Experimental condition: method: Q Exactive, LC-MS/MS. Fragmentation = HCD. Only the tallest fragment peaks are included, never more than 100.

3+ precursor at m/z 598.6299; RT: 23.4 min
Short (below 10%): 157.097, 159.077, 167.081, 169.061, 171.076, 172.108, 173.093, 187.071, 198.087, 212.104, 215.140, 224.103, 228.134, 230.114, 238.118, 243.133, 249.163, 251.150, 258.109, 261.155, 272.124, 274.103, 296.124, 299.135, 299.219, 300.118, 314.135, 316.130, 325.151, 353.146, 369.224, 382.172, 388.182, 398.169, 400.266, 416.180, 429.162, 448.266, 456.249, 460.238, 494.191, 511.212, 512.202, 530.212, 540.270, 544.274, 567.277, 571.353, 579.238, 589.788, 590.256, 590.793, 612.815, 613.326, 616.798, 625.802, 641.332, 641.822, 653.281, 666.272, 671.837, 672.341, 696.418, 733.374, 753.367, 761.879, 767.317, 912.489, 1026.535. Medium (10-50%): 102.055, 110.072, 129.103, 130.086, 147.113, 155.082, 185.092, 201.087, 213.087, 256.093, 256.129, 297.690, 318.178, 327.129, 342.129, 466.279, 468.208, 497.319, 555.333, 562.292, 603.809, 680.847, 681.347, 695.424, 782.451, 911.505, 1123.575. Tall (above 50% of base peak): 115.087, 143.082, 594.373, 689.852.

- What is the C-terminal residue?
  Lysine [K].

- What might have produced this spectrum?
  AAEGSPGTPDESTPPPRK (99%)

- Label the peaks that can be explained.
  imm. E at 102.055 | a2 at 115.087 | y1-H2O at 129.103 | y1-NH3 at 130.086 | b2 at 143.082 | y1 at 147.113 | internal PG at 155.082 | internal SP-CO at 157.097 | internal GT at 159.077 | internal SP-H2O at 167.081 | internal EG-H2O at 169.061 | internal AE-CO at 173.093 | internal SP at 185.092 | internal EG at 187.071 | internal AE at 201.087 | internal PD at 213.087 | internal PGT-H2O at 238.118 | y4++ at 249.163 | internal EGS-H2O at 256.093 | internal PGT at 256.129 | internal AEG at 258.109 | b3 at 272.124 | internal EGS at 274.103 | internal TPD-H2O at 296.124 | y5++ at 297.690 | internal GSPG at 299.135 | internal TPD at 314.135 | internal PDE at 342.129 | a5 at 388.182 | b5-H2O at 398.169 | y3 at 400.266 | b5 at 416.180 | internal PDES at 429.162 | internal PPPR at 448.266 | y8++ at 456.249 | internal PGTPD at 468.208 | y4 at 497.319 | internal PDEST at 530.212 | y10++ at 562.292 | y5 at 594.373 | y11-H2O++ at 603.809 | y11++ at 612.815 | y12++ at 641.332 | y13-H2O++ at 680.847 | y13-H2O++ isotope at 681.347 | y13++ at 689.852 | y6 at 695.424 | y14++ at 733.374 | y15-NH3++ at 753.367 | y15++ at 761.879 | y7 at 782.451 | y10 at 1123.575

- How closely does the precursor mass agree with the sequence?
  The error is +4.9 ppm, given a calculated m/z of 598.6270.

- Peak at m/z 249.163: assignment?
  The peak at m/z 249.163 belongs to y4++, i.e. the last 4 residues (PPRK), charge 2+.